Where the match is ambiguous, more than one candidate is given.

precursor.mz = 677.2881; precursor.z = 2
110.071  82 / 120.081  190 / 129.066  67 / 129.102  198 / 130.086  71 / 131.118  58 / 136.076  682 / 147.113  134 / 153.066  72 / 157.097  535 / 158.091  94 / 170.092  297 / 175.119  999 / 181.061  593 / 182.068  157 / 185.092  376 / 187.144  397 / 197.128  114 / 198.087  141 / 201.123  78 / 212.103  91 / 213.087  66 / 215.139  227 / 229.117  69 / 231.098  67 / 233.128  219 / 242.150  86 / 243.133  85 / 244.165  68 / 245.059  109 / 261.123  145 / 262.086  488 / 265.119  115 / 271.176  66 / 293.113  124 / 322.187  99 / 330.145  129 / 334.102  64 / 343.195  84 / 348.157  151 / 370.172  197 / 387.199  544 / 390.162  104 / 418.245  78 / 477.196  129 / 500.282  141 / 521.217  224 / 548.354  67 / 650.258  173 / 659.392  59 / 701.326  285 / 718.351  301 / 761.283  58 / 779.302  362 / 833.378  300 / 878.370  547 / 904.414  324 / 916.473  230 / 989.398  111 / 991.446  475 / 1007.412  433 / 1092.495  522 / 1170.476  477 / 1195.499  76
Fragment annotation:
- 175.119: y_1
- 387.199: y_3
- 500.282: y_4
- 718.351: y_5
- 833.378: y_6
- 904.414: y_7
- 991.446: y_8
- 1092.495: y_9
- 262.086: b_2
- 158.091: y_1-NH3
- 370.172: y_3-NH3
- 701.326: y_5-NH3
- 198.087: b_2-CH4SO
- 245.059: b_2-NH3
Match: NM[Oxidation]TSADW[Dioxidation]LPDR
Match confidence: 0.90
Modified residues: oxidation on M2 and dioxidation on W7
Mass error: -3.7 ppm
Share of listed intensity explained: 35%
Bond coverage: 8 of 10
Measured neutral mass: 1352.562 Da
Order not shown by the fragments: N1-M2, P9-D10

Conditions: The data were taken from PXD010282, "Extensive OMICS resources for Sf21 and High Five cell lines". Organisms in this study: Spodoptera frugiperda and Trichoplusia ni. Experimental condition: strain: Sf21; material: cells; extract: tryptic peptides, high pH reversed-phase prefractionated; method: MaxQuant Andromeda peak list, HCD FTMS. The protein sample was treated with trypsin for digestion. The software merged each recognised isotope cluster into one peak at charge 1.